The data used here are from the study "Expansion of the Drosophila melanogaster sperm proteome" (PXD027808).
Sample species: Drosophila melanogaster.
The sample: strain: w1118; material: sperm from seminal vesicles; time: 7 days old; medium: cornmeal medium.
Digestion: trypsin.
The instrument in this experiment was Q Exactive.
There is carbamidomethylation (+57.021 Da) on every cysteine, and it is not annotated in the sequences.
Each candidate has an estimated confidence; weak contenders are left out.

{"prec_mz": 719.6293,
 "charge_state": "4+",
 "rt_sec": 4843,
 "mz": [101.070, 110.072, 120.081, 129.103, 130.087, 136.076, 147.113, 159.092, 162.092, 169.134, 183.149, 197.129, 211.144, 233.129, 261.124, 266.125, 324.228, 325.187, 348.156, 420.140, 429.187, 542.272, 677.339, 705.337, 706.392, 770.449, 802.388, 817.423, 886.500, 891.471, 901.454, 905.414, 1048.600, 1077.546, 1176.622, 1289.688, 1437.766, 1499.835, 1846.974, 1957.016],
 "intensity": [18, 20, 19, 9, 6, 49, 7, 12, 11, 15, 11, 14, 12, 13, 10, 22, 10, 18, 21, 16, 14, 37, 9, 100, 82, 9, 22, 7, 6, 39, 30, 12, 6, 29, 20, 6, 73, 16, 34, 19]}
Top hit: HQYIYPVQPYSPIIVWGQPPLHDK
Conf.: 99%
Modified residues: none
Calculated mass: 2874.4857 Da
Matched intensity: 83%
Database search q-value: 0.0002
Order not shown by the fragments: H1-Q2, P9-S11, P12-I13, G17-Q18, P19-D23
Interpreted peaks: 147.113 (y1), 706.392 (y6), 891.471 (y8), 1077.546 (y9), 1176.622 (y10), 1289.688 (y11), 1499.835 (y13), 1846.974 (y16), 266.125 (b2), 429.187 (b3), 542.272 (b4), 705.337 (b5), 802.388 (b6), 901.454 (b7), 129.103 (y1-H2O), 130.087 (y1-NH3), 817.423 (y7-NH3), 1957.016 (y17-H2O), 677.339 (a5), 169.134 (int(PV-CO)), 183.149 (int(PI-CO)), 197.129 (int(PV)), 211.144 (int(PI)), 233.129 (int(YP-CO)), 261.124 (int(YP)), 324.228 (int(PII)), 325.187 (int(PVQ)), 348.156 (int(PYS)), 101.070 (immonium Q), 110.072 (immonium H), 136.076 (immonium Y), 159.092 (immonium W)